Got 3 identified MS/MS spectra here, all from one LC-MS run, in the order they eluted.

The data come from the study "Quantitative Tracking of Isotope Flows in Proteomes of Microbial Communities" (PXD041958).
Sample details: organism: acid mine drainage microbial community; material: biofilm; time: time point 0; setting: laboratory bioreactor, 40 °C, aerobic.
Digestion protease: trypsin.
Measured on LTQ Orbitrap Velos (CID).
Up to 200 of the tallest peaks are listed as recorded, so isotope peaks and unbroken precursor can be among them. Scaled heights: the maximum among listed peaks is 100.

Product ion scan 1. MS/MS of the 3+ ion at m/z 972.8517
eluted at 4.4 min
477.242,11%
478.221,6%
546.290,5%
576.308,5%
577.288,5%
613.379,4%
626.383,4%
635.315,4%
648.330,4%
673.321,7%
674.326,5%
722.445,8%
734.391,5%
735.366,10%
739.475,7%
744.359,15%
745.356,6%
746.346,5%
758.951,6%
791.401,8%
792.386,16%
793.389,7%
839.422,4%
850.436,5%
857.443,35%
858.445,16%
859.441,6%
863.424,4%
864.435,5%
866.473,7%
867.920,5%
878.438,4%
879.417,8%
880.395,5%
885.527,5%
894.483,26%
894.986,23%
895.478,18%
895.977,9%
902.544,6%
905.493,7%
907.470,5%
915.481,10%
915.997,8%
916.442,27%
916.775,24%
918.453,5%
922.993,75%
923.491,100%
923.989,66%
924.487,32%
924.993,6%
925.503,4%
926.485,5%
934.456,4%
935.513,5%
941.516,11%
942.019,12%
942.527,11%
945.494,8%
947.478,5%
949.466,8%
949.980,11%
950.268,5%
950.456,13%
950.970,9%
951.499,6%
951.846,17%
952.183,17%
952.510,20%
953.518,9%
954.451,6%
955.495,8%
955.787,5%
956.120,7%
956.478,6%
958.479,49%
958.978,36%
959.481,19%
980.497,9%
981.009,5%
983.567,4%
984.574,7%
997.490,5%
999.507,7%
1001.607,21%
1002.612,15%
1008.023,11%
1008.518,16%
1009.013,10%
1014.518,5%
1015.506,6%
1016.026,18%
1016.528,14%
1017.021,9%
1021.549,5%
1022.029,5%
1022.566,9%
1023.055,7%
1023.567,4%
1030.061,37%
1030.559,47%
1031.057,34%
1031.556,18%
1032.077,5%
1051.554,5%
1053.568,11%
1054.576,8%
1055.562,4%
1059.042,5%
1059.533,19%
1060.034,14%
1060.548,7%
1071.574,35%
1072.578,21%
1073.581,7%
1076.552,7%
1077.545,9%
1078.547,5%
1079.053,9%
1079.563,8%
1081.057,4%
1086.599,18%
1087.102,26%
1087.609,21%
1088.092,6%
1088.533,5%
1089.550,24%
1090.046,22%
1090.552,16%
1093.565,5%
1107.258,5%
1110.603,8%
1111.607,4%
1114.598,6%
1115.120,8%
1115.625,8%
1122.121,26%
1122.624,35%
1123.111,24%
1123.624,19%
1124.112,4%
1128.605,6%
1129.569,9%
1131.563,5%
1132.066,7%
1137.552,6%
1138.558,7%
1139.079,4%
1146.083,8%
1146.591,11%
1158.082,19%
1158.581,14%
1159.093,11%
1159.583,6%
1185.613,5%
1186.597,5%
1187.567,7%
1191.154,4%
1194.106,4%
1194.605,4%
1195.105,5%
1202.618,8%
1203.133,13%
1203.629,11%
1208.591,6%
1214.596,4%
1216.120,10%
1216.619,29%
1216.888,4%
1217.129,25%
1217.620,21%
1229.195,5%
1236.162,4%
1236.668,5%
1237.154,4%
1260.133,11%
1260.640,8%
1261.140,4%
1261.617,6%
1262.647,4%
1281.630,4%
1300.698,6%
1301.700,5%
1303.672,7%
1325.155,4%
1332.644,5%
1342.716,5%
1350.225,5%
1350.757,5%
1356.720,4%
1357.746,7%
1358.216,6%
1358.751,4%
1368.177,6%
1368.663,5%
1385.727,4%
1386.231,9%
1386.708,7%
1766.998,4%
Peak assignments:
* 673.321 = b6
* 674.326 = b6 M+1
* 744.359 = b7
* 745.356 = b7 M+1
* 857.443 = b8
* 858.445 = b8 M+1
* 894.483 = y16++
* 894.986 = y16++ M+1
* 922.993 = y17++
* 923.491 = y17++ M+1
* 923.989 = y17++ M+2
* 924.487 = y17++ M+3
* 1021.549 = y19-NH3++
* 1030.061 = y19++
* 1030.559 = y19++ M+1
* 1031.057 = y19++ M+2
* 1031.556 = y19++ M+3
* 1053.568 = b10-H2O
* 1054.576 = b10-H2O M+1
* 1071.574 = b10
* 1072.578 = b10 M+1
* 1073.581 = b10 M+2
* 1086.599 = y20++
* 1087.102 = y20++ M+1
* 1087.609 = y20++ M+2
* 1122.121 = y21++
* 1122.624 = y21++ M+1
* 1128.605 = b11
* 1185.613 = b12
* 1236.162 = y23++
* 1236.668 = y23++ M+1
* 1262.647 = b24-H2O++
* 1300.698 = y24++
Leading candidate: AMLEDIAILTGGQM(ox)IAEDLGLKLENLK isolated at M+1 - 0.85
Bonds covered: 8 of 26; Order not shown by the fragments: A1-L3, D5-I6, L9-T10, Q13-K27

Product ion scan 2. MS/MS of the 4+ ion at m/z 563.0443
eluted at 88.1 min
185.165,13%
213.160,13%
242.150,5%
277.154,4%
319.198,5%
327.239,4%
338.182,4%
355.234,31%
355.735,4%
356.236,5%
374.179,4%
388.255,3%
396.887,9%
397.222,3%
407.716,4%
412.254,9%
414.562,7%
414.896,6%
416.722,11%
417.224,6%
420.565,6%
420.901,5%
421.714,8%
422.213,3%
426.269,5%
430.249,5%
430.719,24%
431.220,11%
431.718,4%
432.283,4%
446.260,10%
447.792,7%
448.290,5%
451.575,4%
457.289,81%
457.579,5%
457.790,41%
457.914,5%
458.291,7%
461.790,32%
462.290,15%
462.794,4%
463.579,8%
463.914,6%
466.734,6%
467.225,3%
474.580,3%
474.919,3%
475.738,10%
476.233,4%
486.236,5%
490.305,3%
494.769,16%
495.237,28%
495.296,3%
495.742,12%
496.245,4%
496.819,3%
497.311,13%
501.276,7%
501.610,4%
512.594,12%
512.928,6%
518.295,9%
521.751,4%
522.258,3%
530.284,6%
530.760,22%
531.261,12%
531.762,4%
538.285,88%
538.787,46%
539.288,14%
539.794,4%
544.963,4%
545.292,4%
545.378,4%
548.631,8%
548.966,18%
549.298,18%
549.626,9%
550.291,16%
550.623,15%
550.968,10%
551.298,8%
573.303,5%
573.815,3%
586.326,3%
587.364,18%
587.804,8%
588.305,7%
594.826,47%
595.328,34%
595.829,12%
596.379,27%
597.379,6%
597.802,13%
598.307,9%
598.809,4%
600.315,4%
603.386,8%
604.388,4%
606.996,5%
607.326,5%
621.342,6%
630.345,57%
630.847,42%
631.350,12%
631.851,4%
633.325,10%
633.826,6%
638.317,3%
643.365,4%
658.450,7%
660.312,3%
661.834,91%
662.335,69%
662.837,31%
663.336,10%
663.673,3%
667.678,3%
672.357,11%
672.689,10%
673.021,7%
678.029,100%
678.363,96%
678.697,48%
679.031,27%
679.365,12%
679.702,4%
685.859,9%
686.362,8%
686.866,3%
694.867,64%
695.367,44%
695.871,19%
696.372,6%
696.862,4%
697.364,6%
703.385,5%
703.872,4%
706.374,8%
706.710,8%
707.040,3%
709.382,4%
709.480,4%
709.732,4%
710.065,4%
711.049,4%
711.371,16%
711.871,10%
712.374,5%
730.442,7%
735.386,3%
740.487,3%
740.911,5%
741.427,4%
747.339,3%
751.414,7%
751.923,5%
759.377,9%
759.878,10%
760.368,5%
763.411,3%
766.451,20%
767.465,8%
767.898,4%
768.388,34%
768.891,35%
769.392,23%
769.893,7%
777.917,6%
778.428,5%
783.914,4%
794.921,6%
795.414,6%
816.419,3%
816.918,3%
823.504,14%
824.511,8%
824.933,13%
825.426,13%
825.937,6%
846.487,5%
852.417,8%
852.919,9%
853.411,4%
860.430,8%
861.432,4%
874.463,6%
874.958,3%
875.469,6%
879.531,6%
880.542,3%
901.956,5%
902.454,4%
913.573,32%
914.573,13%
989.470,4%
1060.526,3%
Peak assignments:
* 374.179 = b6++
* 396.887 = y11+++
* 397.222 = y11+++ M+1
* 420.565 = y12+++
* 420.901 = y12+++ M+1
* 421.714 = b7-H2O++
* 422.213 = b7-H2O++ M+1
* 430.249 = y8++
* 430.719 = b7++
* 431.220 = b7++ M+1
* 431.718 = b7++ M+2
* 446.260 = y4
* 463.579 = y13+++
* 463.914 = y13+++ M+1
* 486.236 = b8-H2O++
* 494.769 = y9++
* 495.237 = b8++
* 495.742 = b8++ M+1
* 496.245 = b8++ M+2
* 501.276 = y14+++
* 501.610 = y14+++ M+1
* 521.751 = b9-H2O++
* 530.284 = y15+++
* 530.760 = b9++
* 531.261 = b9++ M+1
* 531.762 = b9++ M+2
* 538.285 = y10++
* 538.787 = y10++ M+1
* 539.288 = y10++ M+2
* 539.794 = y10++ M+3
* 545.292 = b4
* 594.826 = y11++
* 595.328 = y11++ M+1
* 595.829 = y11++ M+2
* 621.342 = y12-H2O++
* 630.345 = y12++
* 630.847 = y12++ M+1
* 631.350 = y12++ M+2
* 631.851 = y12++ M+3
* 660.312 = b5
* 685.859 = y13-H2O++
* 686.362 = y13-H2O++ M+1
* 686.866 = y13-H2O++ M+2
* 694.867 = y13++
* 695.367 = y13++ M+1
* 695.871 = y13++ M+2
* 696.372 = y13++ M+3
* 706.374 = y19+++
* 706.710 = y19+++ M+1
* 707.040 = y19+++ M+2
* 751.414 = y14++
* 794.921 = y15++
* 852.417 = b15++
* 852.919 = b15++ M+1
* 860.430 = b7
* 861.432 = b7 M+1
* 901.956 = b16++
* 902.454 = b16++ M+1
* 989.470 = b8
Leading candidate: MKVWDSLEALSEKGEVLEGK isolated at M+1 - 0.99
Bonds covered: 12 of 19; Order not shown by the fragments: K2-W4, K13-E15, L17-K20

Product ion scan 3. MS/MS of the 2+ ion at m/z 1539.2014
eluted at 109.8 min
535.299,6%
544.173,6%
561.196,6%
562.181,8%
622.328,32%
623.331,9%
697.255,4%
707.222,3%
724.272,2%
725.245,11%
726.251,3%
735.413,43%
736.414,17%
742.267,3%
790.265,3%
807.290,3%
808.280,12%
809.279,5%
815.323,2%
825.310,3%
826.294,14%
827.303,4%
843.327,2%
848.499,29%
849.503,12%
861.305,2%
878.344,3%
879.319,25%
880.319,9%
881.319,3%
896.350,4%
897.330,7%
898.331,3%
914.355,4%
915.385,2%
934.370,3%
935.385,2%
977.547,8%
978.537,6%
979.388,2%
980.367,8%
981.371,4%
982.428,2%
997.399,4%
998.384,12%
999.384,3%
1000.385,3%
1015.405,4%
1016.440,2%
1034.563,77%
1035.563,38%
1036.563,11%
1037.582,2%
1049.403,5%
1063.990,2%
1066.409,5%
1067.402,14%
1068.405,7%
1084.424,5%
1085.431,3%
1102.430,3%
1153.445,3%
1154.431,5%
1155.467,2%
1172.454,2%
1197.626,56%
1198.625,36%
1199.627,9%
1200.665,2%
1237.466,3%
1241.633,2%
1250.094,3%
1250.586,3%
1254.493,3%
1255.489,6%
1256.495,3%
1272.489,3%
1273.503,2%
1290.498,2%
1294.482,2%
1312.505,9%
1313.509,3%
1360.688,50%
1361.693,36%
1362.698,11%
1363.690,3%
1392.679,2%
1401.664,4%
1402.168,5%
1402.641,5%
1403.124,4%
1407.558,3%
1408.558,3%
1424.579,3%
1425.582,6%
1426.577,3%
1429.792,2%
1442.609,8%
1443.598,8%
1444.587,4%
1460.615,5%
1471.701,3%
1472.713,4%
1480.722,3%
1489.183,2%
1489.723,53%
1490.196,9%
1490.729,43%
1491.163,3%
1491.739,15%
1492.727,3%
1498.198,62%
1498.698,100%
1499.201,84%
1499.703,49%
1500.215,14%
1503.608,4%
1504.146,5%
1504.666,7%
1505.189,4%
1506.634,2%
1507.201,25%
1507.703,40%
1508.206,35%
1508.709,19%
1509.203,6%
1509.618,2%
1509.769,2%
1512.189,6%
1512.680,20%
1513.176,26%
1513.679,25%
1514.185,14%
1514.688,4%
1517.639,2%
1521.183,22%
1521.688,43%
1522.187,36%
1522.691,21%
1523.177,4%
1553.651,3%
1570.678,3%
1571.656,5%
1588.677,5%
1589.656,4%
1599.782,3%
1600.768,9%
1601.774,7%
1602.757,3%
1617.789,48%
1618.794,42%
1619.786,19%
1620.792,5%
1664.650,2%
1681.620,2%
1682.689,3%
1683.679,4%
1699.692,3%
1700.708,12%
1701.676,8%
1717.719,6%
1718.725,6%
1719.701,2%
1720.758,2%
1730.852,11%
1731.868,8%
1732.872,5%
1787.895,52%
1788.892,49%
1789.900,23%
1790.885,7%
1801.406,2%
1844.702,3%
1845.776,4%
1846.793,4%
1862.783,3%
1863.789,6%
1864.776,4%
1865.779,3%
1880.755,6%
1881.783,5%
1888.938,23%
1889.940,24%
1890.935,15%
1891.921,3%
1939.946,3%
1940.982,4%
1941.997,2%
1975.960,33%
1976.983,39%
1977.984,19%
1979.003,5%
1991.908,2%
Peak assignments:
* 535.299 = y4
* 561.196 = b5-H2O
* 562.181 = b5-NH3
* 622.328 = y5
* 623.331 = y5 M+1
* 725.245 = b6-NH3
* 726.251 = b6-NH3 M+1
* 735.413 = y6
* 736.414 = y6 M+1
* 742.267 = b6
* 815.323 = a7
* 825.310 = b7-H2O
* 826.294 = b7-NH3
* 827.303 = b7-NH3 M+1
* 843.327 = b7
* 848.499 = y7
* 849.503 = y7 M+1
* 896.350 = b8-H2O
* 897.330 = b8-NH3
* 898.331 = b8-NH3 M+1
* 914.355 = b8
* 977.547 = y8
* 997.399 = b9-H2O
* 998.384 = b9-NH3
* 999.384 = b9-NH3 M+1
* 1000.385 = b9-NH3 M+2
* 1015.405 = b9
* 1034.563 = y9
* 1035.563 = y9 M+1
* 1036.563 = y9 M+2
* 1084.424 = b10-H2O
* 1085.431 = b10-H2O M+1
* 1102.430 = b10
* 1172.454 = b11-NH3
* 1197.626 = y10
* 1198.625 = y10 M+1
* 1199.627 = y10 M+2
* 1250.094 = y22++
* 1250.586 = y22++ M+1
* 1272.489 = b12-H2O
* 1273.503 = b12-H2O M+1
* 1290.498 = b12
* 1360.688 = y11
* 1361.693 = y11 M+1
* 1362.698 = y11 M+2
* 1363.690 = y11 M+3
* 1401.664 = y25++
* 1402.168 = y25++ M+1
* 1442.609 = b14-H2O
* 1443.598 = b14-NH3
* 1460.615 = b14
* 1471.701 = y12-H2O
* 1472.713 = y12-NH3
* 1489.723 = y12
* 1490.729 = y12 M+1
* 1491.739 = y12 M+2
* 1507.201 = precursor-CH4SO++
* 1507.703 = precursor-CH4SO++ M+1
* 1508.206 = precursor-CH4SO++ M+2
* 1508.709 = precursor-CH4SO++ M+3
* 1570.678 = b15-H2O
* 1571.656 = b15-NH3
* 1588.677 = b15
* 1599.782 = y13-H2O
* 1600.768 = y13-NH3
* 1601.774 = y13-NH3 M+1
* 1617.789 = y13
* 1618.794 = y13 M+1
* 1619.786 = y13 M+2
* 1620.792 = y13 M+3
* 1699.692 = b16-H2O
* 1700.708 = b16-NH3
* 1717.719 = b16
* 1718.725 = b16 M+1
* 1730.852 = y14
* 1731.868 = y14 M+1
* 1732.872 = y14 M+2
* 1787.895 = y15
* 1788.892 = y15 M+1
* 1789.900 = y15 M+2
* 1862.783 = b17-H2O
* 1880.755 = b17
* 1888.938 = y16
* 1889.940 = y16 M+1
* 1890.935 = y16 M+2
* 1975.960 = y17
Leading candidate: QM(ox)STN(deam)YTATSSTGLQEYYGEILSNVFR - 0.85
Bonds covered: 20 of 26; Order not shown by the fragments: Q1-M2, S3-N5, N24-R27